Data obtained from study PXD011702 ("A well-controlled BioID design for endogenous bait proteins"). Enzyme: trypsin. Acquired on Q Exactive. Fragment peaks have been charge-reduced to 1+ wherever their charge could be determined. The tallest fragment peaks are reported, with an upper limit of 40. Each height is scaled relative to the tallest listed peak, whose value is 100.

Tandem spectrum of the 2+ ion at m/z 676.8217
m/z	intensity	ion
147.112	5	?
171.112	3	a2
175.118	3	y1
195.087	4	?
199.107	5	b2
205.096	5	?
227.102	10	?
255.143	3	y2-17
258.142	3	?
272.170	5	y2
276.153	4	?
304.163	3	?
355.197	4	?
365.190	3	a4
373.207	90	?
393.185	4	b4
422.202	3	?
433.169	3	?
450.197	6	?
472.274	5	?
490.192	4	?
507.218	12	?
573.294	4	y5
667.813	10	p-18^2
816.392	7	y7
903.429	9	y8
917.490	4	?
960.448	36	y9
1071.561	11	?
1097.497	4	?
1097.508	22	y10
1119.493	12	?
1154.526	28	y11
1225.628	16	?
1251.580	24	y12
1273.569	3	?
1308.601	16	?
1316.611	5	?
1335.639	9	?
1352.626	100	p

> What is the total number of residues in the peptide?
Length: 13 residues.

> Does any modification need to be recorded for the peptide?
No modifications to list.

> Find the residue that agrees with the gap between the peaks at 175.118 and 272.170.
The difference is 97.052, which corresponds to proline (P), residue mass 97.053.

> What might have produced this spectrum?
{"TPGHGSGWAETPR": "99%"}

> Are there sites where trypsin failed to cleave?
No missed sites.

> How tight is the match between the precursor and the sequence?
Calculated m/z: 676.8207; error: +1.4 ppm.

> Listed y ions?
y1, y2, y5, y7, y8, y9, y10, y11 and y12.